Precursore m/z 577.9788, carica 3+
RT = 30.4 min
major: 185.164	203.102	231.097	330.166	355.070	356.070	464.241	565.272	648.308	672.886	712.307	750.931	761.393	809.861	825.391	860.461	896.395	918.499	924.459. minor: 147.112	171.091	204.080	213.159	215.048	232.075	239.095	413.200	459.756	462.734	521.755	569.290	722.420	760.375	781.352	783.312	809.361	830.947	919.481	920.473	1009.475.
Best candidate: AC(cam)GVSRPVIAC(pam)SVTIK
Assignment confidence: doubtful
Runners-up: -
Assignments:
147.112	y1
672.886	y12++
722.420	y13++
750.931	y14++
830.947	y15++
232.075	b2
204.080	a2

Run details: Species of origin: Homo sapiens. The proteins had been digested by trypsin. MS/MS on Orbitrap Fusion Lumos, fragmentation by HCD.